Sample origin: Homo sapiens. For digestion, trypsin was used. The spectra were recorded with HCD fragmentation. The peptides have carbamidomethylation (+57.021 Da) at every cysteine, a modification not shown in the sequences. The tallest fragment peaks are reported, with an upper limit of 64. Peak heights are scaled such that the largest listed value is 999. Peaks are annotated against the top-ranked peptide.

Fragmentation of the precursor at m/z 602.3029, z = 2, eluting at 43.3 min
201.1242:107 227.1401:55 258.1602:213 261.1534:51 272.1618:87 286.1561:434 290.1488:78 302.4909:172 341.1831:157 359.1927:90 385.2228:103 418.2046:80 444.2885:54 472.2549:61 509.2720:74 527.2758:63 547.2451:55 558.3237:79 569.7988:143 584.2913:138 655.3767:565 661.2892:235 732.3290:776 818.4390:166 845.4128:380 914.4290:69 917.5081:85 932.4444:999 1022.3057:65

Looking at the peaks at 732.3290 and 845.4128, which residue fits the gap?
The gap is 113.0838, which matches leucine or isoleucine (L/I), residue mass 113.0841.

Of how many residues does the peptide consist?
Residues: 11.

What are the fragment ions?
290.1488 -> y2, 418.2046 -> y3, 547.2451 -> y4, 661.2892 -> y5, 732.3290 -> y6, 845.4128 -> y7, 932.4444 -> y8, 272.1618 -> b3, 359.1927 -> b4, 914.4290 -> y8-H2O, 341.1831 -> b4-H2O, 201.1242 -> IS internal

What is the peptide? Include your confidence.
1. TGISLANEQDR (prob. 99%)

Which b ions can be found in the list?
b3 and b4.

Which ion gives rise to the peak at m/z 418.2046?
Peak m/z 418.2046 -> y3: the last 3 residues (QDR), charge 1+.

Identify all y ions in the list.
y2, y3, y4, y5, y6, y7 and y8.